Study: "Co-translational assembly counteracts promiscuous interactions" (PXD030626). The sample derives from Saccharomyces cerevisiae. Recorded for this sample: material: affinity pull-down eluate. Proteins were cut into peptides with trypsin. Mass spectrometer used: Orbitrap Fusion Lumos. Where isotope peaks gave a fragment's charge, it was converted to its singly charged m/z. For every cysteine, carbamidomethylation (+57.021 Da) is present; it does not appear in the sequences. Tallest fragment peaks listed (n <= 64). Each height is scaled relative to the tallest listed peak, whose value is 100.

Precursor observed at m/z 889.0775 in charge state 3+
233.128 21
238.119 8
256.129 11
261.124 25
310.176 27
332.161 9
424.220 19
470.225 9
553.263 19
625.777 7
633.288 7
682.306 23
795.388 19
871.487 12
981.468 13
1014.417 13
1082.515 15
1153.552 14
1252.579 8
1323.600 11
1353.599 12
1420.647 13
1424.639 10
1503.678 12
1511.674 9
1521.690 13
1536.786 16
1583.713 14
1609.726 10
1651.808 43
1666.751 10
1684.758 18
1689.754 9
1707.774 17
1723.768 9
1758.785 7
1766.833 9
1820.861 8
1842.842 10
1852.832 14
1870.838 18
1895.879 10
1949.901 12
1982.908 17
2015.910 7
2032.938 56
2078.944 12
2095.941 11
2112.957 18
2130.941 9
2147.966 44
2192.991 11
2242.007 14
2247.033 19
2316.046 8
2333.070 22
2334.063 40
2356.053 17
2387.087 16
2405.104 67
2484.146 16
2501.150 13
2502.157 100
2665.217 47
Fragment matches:
233.13: a2+
238.12: PAS-H2O internal
256.13: PAS internal
261.12: b2+
310.18: y2+
332.16: b3+
424.22: y3+
470.23: PASVD internal
553.26: y4+
633.29: b6+
682.31: y5+
795.39: y6+
981.47: y7+
1014.42: b9+
1082.52: y8+
1153.55: y9+
1536.79: y12+
1583.71: b14+
1651.81: y13+
1666.75: b15-H2O+
1684.76: b15+
1766.83: y14+
1842.84: a16+
1852.83: b16-H2O+
1870.84: b16+
1895.88: y15+
2015.91: y16-NH3+
2032.94: y16+
2095.94: b18-NH3+
2112.96: b18+
2130.94: y17-NH3+
2147.97: y17+
2242.01: b19+
2247.03: y18+
2316.05: y19-H2O+
2334.06: y19+
2356.05: b20+
2387.09: y20-H2O+
2405.10: y20+
2484.15: y21-H2O+
2502.16: y21+
2665.22: prec+
Proposed sequence: YPASVDHEDDRQVATWIEENYK, probability 99%
PTMs: none; Monoisotopic mass: 2664.2092 Da; Mass error: +0.5 ppm; Matched intensity: 78%; Backbone bonds with an ion: 18 of 21; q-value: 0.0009; Protein match: Acetyl-CoA carboxylase (ACC1, Q00955); Position in protein: 2159-2180; Organism: Saccharomyces cerevisiae; Observed mass: 2664.211 Da; Order taken from the database: R11-V13, Y21-K22